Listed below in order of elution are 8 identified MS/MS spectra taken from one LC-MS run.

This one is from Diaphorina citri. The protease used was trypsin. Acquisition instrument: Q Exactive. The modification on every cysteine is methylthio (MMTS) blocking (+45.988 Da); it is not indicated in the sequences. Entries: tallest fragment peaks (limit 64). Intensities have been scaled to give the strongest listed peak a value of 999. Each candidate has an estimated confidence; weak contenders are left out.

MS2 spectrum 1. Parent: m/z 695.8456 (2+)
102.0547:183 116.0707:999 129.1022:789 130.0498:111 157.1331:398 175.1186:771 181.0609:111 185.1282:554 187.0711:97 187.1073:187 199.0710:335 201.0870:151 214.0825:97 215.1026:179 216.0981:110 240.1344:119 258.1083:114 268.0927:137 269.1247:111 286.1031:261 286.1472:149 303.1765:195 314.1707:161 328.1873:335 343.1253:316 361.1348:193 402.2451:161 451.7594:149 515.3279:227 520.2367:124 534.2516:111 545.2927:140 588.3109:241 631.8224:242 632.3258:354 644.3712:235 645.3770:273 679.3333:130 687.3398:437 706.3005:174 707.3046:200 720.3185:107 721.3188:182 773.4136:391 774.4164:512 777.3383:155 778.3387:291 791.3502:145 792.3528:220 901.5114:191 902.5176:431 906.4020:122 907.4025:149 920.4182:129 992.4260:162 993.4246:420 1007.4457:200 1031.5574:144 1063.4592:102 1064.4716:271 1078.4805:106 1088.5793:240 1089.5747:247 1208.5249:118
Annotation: 175.1186 [y(1)]; 773.4136 [y(6)]; 199.0710 [b(2)-H2O]; 343.1253 [b(4)-H2O]; 286.1031 [b(3)-H2O]; 644.3712 [y(5)]; 515.3279 [y(4)]; 303.1765 [y(2)]; 361.1348 [b(4)]; 901.5114 [y(7)]; 102.0547 [a(1)]; 402.2451 [y(3)]; 286.1472 [y(2)-NH3]; 130.0498 [b(1)]
Putative peptide: [Acetyl]-SSSGEKEELVQR
Probability correct: 0.99
Calculated mass: 1389.6736 Da; Backbone bonds with an ion: 9 of 11

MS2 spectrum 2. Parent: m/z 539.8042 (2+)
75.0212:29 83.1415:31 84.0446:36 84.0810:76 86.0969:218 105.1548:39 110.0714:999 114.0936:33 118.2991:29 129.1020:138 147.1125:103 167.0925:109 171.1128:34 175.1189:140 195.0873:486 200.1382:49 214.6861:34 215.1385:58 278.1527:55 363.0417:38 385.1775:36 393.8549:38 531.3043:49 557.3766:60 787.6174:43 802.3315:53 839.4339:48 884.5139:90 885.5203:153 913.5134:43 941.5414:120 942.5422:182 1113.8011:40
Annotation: 110.0714 [immonium H]; 195.0873 [b(2)]; 86.0969 [immonium L/I]; 175.1189 [y(1)]; 941.5414 [y(9)]; 167.0925 [a(2)]; 884.5139 [y(8)]; 557.3766 [y(5)]; 84.0446 [immonium E-H2O]; 171.1128 [int VA]
Putative peptide: HGPTEVVAIR
Probability correct: 0.90
Calculated mass: 1077.5931 Da; Backbone bonds with an ion: 4 of 9; Protein: Uncharacterized protein LOC103518490 (LOC103518490, A0A3Q0JG74)

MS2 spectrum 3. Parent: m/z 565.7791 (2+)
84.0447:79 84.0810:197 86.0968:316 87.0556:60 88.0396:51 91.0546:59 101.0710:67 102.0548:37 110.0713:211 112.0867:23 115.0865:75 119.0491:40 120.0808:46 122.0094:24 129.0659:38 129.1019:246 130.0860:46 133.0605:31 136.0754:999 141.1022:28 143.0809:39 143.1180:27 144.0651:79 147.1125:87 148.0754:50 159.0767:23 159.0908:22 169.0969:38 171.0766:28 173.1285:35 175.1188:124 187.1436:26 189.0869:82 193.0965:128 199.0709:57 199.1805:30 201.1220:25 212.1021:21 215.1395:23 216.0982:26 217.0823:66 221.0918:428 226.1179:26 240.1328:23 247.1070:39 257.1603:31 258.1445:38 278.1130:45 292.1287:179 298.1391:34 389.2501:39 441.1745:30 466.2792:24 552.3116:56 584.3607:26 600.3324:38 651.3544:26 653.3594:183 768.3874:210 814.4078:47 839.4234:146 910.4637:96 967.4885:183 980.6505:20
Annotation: 136.0754 [immonium Y]; 221.0918 [b(2)]; 86.0968 [immonium L/I]; 768.3874 [y(6)]; 653.3594 [y(5)]; 967.4885 [y(9)]; 292.1287 [b(3)]; 839.4234 [y(7)]; 193.0965 [a(2)]; 175.1188 [y(1)]; 910.4637 [y(8)]; 189.0869 [int DT-CO]; 115.0865 [int AA-CO]; 101.0710 [int GA-CO]; 217.0823 [int DT]; 199.0709 [int DT-H2O]; 552.3116 [y(4)]; 88.0396 [immonium D]; 389.2501 [y(3)]; 143.0809 [int AA]; 129.0659 [int GA]; 187.1436 [int TL-CO]; 112.0867 [immonium R-NH3]; 215.1395 [int TL]
Putative peptide: YGAADTYTLR
Probability correct: 0.99
Calculated mass: 1129.5404 Da; Backbone bonds with an ion: 8 of 9; Protein: Obscurin-like (LOC113466744, A0A3Q0IU70)

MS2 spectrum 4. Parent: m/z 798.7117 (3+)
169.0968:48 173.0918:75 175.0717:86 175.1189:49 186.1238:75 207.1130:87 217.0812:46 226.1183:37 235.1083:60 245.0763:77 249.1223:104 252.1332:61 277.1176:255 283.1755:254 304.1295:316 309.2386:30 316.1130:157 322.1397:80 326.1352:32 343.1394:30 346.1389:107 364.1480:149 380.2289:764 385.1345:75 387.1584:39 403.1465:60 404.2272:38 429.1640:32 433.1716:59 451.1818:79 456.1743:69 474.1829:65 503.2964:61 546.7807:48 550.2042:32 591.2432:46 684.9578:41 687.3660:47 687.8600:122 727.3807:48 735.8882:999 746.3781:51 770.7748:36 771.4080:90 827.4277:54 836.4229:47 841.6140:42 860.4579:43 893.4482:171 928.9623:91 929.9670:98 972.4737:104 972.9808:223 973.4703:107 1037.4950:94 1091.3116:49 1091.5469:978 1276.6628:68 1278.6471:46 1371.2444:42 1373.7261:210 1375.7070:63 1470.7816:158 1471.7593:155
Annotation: 735.8882 [y(13)++]; 1091.5469 [y(9)]; 380.2289 [int PPGK]; 304.1295 [b(3)-H2O]; 277.1176 [int FE]; 283.1755 [int PGK]; 972.9808 [y(18)++ isotope]; 1373.7261 [y(12)]; 893.4482 [y(7)]; 1470.7816 [y(13)]; 316.1130 [int ADE]; 364.1480 [int SFE]; 346.1389 [int SFE-H2O]; 972.4737 [y(18)++]; 249.1223 [int TF]; 928.9623 [y(17)++]; 771.4080 [y(14)++]; 207.1130 [int SF-CO]; 175.0717 [b(2)]; 322.1397 [b(3)]; 451.1818 [b(4)]; 245.0763 [int DE]; 186.1238 [int GK]; 1276.6628 [y(11)]; 503.2964 [y(4)]; 252.1332 [int PPG]; 235.1083 [int SF]; 403.1465 [int ESAD]; 433.1716 [b(4)-H2O]; 746.3781 [y(6)]; 175.1189 [y(1)]; 169.0968 [int AP]; 727.3807 [y(13)-NH3++]; 687.3660 [y(12)++]; 591.2432 [b(6)-H2O]; 217.0812 [int ES]; 404.2272 [y(3)]
Putative peptide: SSFESADEAPPGKPTFNEVTQR
Probability correct: 0.99
Calculated mass: 2393.1135 Da; Backbone bonds with an ion: 14 of 21; Protein: Acyl carrier protein (LOC103507147, A0A3Q0INS1)

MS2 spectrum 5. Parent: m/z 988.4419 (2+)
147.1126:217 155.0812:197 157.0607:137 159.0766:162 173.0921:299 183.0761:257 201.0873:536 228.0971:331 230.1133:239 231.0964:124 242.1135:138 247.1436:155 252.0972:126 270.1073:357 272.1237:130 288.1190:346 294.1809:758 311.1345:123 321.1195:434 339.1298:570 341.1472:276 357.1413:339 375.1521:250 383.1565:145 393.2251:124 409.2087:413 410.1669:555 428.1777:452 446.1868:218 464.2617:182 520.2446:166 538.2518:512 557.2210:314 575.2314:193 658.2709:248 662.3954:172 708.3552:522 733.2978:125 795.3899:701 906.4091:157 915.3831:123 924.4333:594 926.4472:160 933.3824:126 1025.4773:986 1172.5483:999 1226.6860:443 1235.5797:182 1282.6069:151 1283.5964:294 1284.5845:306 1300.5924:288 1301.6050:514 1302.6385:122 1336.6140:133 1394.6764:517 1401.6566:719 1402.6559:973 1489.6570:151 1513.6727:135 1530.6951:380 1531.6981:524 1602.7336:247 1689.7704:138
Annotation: 1172.5483 [y(10)]; 1025.4773 [y(9)]; 1402.6559 [y(12) isotope]; 294.1809 [y(2)]; 1401.6566 [y(12)]; 795.3899 [y(7)]; 924.4333 [y(8)]; 201.0873 [b(2)]; 1531.6981 [y(13) isotope]; 708.3552 [y(6)]; 538.2518 [y(4)]; 428.1777 [b(5)-H2O]; 409.2087 [y(3)]; 1530.6951 [y(13)]; 270.1073 [b(3)-H2O]; 288.1190 [b(3)]; 357.1413 [b(4)-H2O]; 557.2210 [b(6)-H2O]; 173.0921 [a(2)]; 183.0761 [b(2)-H2O]; 375.1521 [b(4)]; 658.2709 [b(7)-H2O]; 230.1133 [int TQ]; 446.1868 [b(5)]; 147.1126 [y(1)]; 575.2314 [b(6)]; 520.2446 [y(4)-H2O]; 159.0766 [int AS]; 1282.6069 [y(11)-H2O]; 1513.6727 [y(13)-NH3]; 231.0964 [int ET]
Putative peptide: EASSAETQFTESGLEDFK
Probability correct: 0.99
Calculated mass: 1974.8694 Da; Backbone bonds with an ion: 14 of 17; Protein: Uncharacterized protein LOC103520809 (LOC103520809, A0A3Q0JL68)

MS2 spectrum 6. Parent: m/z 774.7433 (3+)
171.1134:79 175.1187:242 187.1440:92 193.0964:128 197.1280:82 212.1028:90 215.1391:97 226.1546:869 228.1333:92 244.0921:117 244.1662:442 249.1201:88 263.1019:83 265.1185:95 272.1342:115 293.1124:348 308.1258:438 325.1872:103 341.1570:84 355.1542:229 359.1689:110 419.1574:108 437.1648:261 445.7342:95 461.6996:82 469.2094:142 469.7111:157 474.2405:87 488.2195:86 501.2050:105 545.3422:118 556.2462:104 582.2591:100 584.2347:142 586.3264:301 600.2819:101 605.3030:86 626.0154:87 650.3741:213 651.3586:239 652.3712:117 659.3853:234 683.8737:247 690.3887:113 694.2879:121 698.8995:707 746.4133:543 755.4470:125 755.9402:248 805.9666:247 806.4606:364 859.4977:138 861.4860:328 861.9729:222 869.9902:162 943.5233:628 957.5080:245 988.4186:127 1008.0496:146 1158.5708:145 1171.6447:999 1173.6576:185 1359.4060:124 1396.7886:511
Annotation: 1171.6447 [y(11)]; 226.1546 [int PK]; 698.8995 [y(13)++]; 943.5233 [y(17)++]; 746.4133 [y(7)]; 1396.7886 [y(13)]; 308.1258 [b(3)]; 293.1124 [int YE]; 861.4860 [y(16)-NH3++]; 586.3264 [y(11)++]; 437.1648 [b(4)]; 805.9666 [y(15)++]; 175.1187 [y(1)]; 659.3853 [y(6)]; 650.3741 [y(12)++]; 869.9902 [y(16)++]; 1008.0496 [y(18)++]; 584.2347 [b(5)]; 859.4977 [y(8)]; 755.4470 [y(14)++]; 694.2879 [b(6)-H2O]; 545.3422 [y(5)]; 690.3887 [y(13)-NH3++]; 419.1574 [b(4)-H2O]; 215.1391 [int TL]; 265.1185 [int YE-CO]; 228.1333 [int NL]; 187.1440 [int TL-CO]; 197.1280 [int TL-H2O]; 171.1134 [int AV]
Putative peptide: SGYEFQTLPKPTNLSNSAVLR
Probability correct: 0.99
Calculated mass: 2321.2016 Da; Backbone bonds with an ion: 13 of 20; Protein: Pollen-specific leucine-rich repeat extensin-like protein 2 (LOC103505110, A0A3Q0IJE5)

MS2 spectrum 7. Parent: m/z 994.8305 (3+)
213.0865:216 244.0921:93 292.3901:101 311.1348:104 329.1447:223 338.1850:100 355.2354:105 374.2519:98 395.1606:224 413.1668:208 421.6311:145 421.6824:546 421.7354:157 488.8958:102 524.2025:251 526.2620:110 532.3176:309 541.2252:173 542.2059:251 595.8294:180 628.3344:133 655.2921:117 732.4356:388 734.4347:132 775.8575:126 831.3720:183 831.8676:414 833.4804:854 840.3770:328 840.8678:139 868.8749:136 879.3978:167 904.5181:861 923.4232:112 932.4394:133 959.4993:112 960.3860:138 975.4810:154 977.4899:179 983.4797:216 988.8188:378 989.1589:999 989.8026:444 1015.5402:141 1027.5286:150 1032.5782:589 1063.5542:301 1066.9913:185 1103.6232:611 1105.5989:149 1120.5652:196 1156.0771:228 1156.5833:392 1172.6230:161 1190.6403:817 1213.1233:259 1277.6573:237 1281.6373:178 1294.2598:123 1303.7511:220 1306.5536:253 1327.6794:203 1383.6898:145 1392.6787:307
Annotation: 989.1589 [precursor-NH3+++]; 904.5181 [y(9)]; 833.4804 [y(8)]; 1190.6403 [y(12)]; 1103.6232 [y(11)]; 1032.5782 [y(10)]; 831.8676 [b(15)-NH3++]; 1156.5833 [y(22)++ isotope]; 732.4356 [y(7)]; 988.8188 [precursor-H2O+++]; 840.3770 [b(15)++]; 532.3176 [y(5)]; 1306.5536 [b(12)-NH3]; 542.2059 [b(5)-NH3]; 1156.0771 [y(22)++]; 329.1447 [b(3)]; 1303.7511 [y(13)]; 413.1668 [b(4)-NH3]; 1327.6794 [y(25)++]; 1120.5652 [y(21)++]; 1066.9913 [b(20)-NH3++]; 831.3720 [b(15)-H2O++]; 595.8294 [y(12)++]; 541.2252 [b(5)-H2O]; 1172.6230 [y(12)-H2O]; 1027.5286 [y(19)++]; 1383.6898 [y(26)-NH3++]; 1015.5402 [y(10)-NH3]; 775.8575 [b(14)++]; 655.2921 [b(6)-NH3]; 311.1348 [b(3)-H2O]; 374.2519 [y(3)]; 244.0921 [int NE]
Putative peptide: QAETELADAHEQLNELSAQATSISAAKR
Probability correct: 0.99
Calculated mass: 2981.4690 Da; Backbone bonds with an ion: 14 of 27; Protein: Myosin heavy chain, muscle-like (LOC103512418, A0A3Q0IZQ4)

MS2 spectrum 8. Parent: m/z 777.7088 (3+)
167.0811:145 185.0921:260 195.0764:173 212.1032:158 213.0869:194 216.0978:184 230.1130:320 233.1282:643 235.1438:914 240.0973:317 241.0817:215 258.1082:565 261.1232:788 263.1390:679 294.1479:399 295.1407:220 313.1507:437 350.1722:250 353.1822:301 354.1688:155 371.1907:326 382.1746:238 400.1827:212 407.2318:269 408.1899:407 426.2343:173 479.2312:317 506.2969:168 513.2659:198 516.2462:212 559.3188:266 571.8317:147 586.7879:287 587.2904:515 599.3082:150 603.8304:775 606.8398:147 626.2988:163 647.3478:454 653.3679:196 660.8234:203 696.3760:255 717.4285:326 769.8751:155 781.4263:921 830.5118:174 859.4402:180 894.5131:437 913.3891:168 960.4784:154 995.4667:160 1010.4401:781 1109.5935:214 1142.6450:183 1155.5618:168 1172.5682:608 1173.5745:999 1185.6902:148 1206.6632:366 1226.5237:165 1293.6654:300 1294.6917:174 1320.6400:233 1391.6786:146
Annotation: 1172.5682 [y(10)]; 258.1082 [b(2)]; 408.1899 [int PYF]; 371.1907 [b(3)]; 230.1130 [a(2)]; 240.0973 [b(2)-H2O]; 479.2312 [int PYFA]; 353.1822 [b(3)-H2O]; 586.7879 [y(10)++]; 559.3188 [y(5)]; 696.3760 [y(6)]; 382.1746 [int YFA]; 241.0817 [b(2)-NH3]; 516.2462 [b(4)-H2O]; 859.4402 [y(7)]; 626.2988 [int PYFAF]; 354.1688 [b(3)-NH3]
Putative peptide: QEIYPYFAFPDTYHGNQLK
Probability correct: 0.90
Calculated mass: 2330.1008 Da; Backbone bonds with an ion: 6 of 18; Protein: Basement membrane-specific heparan sulfate proteoglycan core protein (LOC103509453, A0A3Q0ITJ2)